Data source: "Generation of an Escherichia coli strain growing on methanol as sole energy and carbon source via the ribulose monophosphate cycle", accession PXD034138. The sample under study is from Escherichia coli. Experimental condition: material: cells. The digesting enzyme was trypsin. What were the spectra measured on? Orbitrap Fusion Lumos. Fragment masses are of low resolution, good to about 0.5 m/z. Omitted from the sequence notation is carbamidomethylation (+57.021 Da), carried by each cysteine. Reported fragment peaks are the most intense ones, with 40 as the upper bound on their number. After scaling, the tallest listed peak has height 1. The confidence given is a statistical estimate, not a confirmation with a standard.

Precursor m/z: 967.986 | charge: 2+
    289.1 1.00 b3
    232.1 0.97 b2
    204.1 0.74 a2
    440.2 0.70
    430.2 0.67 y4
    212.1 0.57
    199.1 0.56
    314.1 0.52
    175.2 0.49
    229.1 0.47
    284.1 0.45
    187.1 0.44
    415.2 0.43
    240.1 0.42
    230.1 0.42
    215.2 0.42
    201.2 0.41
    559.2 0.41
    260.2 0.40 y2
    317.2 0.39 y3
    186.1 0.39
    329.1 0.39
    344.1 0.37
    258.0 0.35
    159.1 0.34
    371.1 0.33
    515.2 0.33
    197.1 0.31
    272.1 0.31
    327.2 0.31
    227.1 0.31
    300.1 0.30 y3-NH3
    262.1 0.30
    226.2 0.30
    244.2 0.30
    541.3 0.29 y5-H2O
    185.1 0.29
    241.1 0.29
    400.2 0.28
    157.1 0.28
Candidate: CAGFNNVDLDAAKELGLK [strong, 90%]
Formula: C83H135N23O28S; Share of listed intensity explained: 28%; Neutral mass: 1933.957 Da